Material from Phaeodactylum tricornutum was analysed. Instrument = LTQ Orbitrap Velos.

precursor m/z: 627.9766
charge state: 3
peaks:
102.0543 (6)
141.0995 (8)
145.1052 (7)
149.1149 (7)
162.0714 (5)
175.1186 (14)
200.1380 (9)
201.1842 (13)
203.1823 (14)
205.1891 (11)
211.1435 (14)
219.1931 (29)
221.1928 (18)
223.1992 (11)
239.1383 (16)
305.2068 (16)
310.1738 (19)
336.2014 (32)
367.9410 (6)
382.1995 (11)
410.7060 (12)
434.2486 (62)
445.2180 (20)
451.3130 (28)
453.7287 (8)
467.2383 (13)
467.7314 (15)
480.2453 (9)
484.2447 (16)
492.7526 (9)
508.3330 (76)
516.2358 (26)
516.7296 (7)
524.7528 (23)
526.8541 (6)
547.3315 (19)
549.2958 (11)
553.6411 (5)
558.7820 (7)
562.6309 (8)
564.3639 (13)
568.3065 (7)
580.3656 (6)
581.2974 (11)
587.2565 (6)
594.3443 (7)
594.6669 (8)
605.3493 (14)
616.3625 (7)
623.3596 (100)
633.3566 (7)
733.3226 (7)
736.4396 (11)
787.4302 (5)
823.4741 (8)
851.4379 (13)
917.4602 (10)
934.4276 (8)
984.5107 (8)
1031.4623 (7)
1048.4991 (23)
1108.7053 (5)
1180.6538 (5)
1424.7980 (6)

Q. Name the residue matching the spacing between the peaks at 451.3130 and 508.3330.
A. Measured gap 57.0200 versus residue mass 57.0215: a match to glycine (G).

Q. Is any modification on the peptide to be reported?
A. Yes; an iTRAQ 8-plex tag on the N-terminus, phosphorylation on S3, oxidation on M4 and an iTRAQ 8-plex tag on K11.

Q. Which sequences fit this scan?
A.
  [iTRAQ8plex]-EIS[Phospho]M[Oxidation]GNNLDGK[iTRAQ8plex], probability 0.99

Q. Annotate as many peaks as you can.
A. 451.3130 [y1] | 508.3330 [y2] | 623.3596 [y3] | 736.4396 [y4] | 434.2486 [b1] | 547.3315 [b2] | 605.3493 [y3-H2O] | 1048.4991 [b7-H3PO4] | 102.0543 [immonium E] | 305.2068 [whole tag]